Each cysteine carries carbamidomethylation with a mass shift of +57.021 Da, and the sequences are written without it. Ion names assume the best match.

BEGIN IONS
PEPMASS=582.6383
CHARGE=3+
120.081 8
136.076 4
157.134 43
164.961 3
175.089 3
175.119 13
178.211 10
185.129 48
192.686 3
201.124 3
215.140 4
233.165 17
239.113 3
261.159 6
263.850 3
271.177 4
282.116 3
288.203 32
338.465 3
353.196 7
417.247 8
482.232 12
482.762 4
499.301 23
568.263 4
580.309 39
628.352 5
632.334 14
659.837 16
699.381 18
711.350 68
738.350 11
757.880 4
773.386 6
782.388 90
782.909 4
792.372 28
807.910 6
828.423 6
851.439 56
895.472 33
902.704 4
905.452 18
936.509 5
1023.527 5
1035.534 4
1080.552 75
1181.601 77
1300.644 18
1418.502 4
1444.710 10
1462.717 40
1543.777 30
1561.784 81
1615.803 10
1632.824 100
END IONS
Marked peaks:
175.119 y1
288.203 y2
417.247 y3
580.309 y4
711.350 y5
782.388 y6
895.472 y7
1023.527 y8
1080.552 y9
1181.601 y10
659.837 y11++
1462.717 y13
1561.784 y14
1632.824 y15
185.129 b2
851.439 b9
482.762 b10++
271.177 y2-NH3
1300.644 y11-H2O
1444.710 y13-H2O
1543.777 y14-H2O
1615.803 y15-NH3
807.910 y15-H2O++
157.134 a2
239.113 int HT
136.076 imm(Y)
Top hit: IAVGSHTGQLAMYELR, 0.99
Chemical formula: C76H124N22O23S; Error: +0.0 ppm; Explained intensity: 79%; Residues the ladder does not order: G4-S5

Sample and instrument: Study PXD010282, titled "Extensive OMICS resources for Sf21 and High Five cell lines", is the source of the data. Species listed for the study: Spodoptera frugiperda and Trichoplusia ni. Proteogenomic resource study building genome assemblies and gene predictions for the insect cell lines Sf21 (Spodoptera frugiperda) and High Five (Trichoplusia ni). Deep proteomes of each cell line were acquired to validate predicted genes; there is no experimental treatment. Sample conditions: strain: High Five; material: cells; extract: tryptic peptides, high pH reversed-phase prefractionated; method: MaxQuant Andromeda peak list, HCD FTMS. Protease: trypsin. Charge deconvolution was applied to those fragments whose charge was readable.